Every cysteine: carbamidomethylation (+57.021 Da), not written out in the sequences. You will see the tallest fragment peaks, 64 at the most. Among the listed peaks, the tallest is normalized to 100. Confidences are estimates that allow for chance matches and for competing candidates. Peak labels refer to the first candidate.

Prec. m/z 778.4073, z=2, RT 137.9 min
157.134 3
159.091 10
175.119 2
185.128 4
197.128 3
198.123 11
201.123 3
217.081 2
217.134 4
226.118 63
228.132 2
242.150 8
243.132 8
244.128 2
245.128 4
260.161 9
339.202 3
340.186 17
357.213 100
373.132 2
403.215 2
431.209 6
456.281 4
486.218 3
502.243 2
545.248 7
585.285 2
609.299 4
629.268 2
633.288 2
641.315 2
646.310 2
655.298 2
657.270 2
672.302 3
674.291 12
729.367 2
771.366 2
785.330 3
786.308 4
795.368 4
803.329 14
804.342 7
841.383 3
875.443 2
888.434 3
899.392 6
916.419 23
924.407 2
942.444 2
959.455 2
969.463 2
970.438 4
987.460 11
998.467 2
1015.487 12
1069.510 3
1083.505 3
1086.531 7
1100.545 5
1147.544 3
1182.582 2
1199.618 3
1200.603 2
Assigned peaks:
260.161	y2+
357.213	y3+
456.281	y4+
185.128	b2+
729.367	b6+
987.460	b8+
1100.545	b9+
1199.618	b10+
242.150	y2-H2O+
243.132	y2-NH3+
339.202	y3-H2O+
340.186	y3-NH3+
841.383	b7-NH3+
970.438	b8-NH3+
1083.505	b9-NH3+
1182.582	b10-NH3+
157.134	a2+
197.128	VP internal
198.123	PQ-CO internal
217.134	PF-CO internal
226.118	PQ internal
245.128	PF internal
431.209	PFW internal
486.218	NEEI internal
545.248	PFWN internal
674.291	PFWNE internal
159.091	imm(W)
Ranking:
1) ALPFWNEEIVPQI 99%
Modifications: none
Elemental formula: C75H110N16O20
Theoretical neutral mass: 1554.8082 Da
Backbone bonds with an ion: 6 of 12
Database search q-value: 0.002
Neutral mass: 1554.800 Da
Termini: one end was not made by the enzyme
Stretches of unproven order: A1-L2, P3-N6, Q12-I13

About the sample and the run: In terms of species, the sample is from Cricetulus griseus. Experimental condition: strain: CHO-K1 (monoclonal antibody producing); material: cells; medium: SFM-II; treatment: 37 °C (no shift). The protease used was trypsin. Mass spectrometer Orbitrap Eclipse, fragmentation HCD.